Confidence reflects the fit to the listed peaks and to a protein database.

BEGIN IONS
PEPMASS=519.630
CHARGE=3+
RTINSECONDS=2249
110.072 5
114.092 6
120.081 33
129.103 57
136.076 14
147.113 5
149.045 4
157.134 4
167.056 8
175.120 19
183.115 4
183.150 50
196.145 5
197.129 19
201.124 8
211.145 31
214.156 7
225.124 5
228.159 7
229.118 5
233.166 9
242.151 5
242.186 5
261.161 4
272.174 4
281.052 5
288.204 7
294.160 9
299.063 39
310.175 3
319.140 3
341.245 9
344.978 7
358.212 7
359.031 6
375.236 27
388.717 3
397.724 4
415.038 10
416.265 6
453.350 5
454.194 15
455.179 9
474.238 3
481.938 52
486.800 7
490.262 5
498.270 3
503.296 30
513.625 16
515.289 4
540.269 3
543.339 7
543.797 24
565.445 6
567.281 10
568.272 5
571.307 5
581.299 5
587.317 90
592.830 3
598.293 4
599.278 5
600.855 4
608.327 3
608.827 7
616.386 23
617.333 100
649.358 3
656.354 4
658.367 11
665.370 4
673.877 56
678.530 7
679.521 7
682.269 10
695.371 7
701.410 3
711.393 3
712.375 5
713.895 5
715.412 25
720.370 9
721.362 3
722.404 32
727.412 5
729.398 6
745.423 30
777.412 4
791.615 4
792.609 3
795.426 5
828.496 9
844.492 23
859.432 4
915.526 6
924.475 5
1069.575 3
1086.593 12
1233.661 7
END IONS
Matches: {"IPLFGNSLKPDSLR": 0.99}
Theoretical neutral mass: 1555.8722 Da
Share of listed intensity explained: 55%
Bonds covered: 13 of 13
Protein match: Aldo-keto reductase family 7 member A3 (AKR7A3, O95154)
Measured neutral mass: 1555.868 Da
Residues whose order the peaks leave open: none
Fragment matches: 617.333 y11²⁺ | 587.317 y5 | 673.877 y12²⁺ | 481.938 y13³⁺ | 183.150 a2 | 120.081 immonium F | 722.404 y13²⁺ | 211.145 b2 | 375.236 y3 | 715.412 y6 | 543.797 y10²⁺ | 175.120 y1 | 513.625 precursor-H2O³⁺ | 1086.593 y10 | 294.160 y5²⁺ | 828.496 y7 | 233.166 internal LF-CO | 201.124 internal SL | 358.212 y6²⁺ | 608.827 y11-NH3²⁺ | 288.204 y2 | 1233.661 y11 | 915.526 y8 | 729.398 b7 | 712.375 b7-NH3 | 713.895 y13-NH3²⁺ | 242.186 internal LK | 490.262 y4 | 515.289 y9²⁺ | 183.115 internal SL-H2O | 261.161 internal LF | 1069.575 y10-NH3 | 319.140 internal FGN | 608.327 y11-H2O²⁺

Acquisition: Sample origin: Homo sapiens. Ions fragmented via HCD.